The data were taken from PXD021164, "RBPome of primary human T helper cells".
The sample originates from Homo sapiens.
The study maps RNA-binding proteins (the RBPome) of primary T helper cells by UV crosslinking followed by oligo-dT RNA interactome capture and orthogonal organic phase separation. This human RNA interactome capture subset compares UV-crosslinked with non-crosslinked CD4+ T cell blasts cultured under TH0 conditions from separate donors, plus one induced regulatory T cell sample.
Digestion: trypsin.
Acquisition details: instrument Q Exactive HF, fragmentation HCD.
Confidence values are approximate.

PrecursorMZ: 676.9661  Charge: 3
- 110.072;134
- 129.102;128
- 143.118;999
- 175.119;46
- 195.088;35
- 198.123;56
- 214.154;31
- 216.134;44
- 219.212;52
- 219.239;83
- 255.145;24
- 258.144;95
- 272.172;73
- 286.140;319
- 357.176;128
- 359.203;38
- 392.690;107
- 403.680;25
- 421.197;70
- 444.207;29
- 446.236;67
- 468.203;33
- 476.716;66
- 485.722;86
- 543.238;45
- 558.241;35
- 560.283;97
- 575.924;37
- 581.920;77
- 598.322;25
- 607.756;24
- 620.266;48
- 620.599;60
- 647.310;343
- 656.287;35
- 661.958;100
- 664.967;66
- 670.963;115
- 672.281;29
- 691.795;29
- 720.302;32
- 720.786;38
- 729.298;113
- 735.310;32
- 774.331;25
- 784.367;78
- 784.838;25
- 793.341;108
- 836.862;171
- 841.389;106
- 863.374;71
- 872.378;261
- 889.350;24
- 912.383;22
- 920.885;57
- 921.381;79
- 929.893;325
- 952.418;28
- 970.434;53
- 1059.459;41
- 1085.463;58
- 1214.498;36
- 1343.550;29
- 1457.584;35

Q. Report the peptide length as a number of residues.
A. 18 residues long.

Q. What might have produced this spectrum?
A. [Carbamidomethyl]-IDASKNEEDEGHSNSSPR
Probability correct: 0.85
Other candidates: -

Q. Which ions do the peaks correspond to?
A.
- 110.072: imm. H
- 143.118: a1
- 175.119: y1
- 195.088: internal GH
- 198.123: internal SK-H2O
- 216.134: internal SK
- 255.145: y2-NH3
- 258.144: a2
- 272.172: y2
- 286.140: b2
- 357.176: b3
- 359.203: y3
- 392.690: y7^2
- 421.197: y8^2
- 444.207: b4
- 446.236: y4
- 476.716: y9-H2O^2
- 485.722: y9^2
- 543.238: y10^2
- 558.241: y15^3
- 560.283: y5
- 581.920: y16^3
- 607.756: y11^2
- 620.266: y17^3
- 620.599: y17^3 iso1
- 647.310: y6
- 670.963: precursor-H2O^3
- 672.281: y12^2
- 691.795: b12^2
- 720.302: y13-H2O^2
- 720.786: y13-NH3^2
- 729.298: y13^2
- 735.310: b13^2
- 784.367: y7
- 784.838: y14-NH3^2
- 793.341: y14^2
- 836.862: y15^2
- 841.389: y8
- 863.374: y16-H2O^2
- 872.378: y16^2
- 920.885: y17-H2O^2
- 921.381: y17-NH3^2
- 929.893: y17^2
- 952.418: y9-H2O
- 970.434: y9
- 1059.459: b9
- 1085.463: y10
- 1214.498: y11
- 1343.550: y12
- 1457.584: y13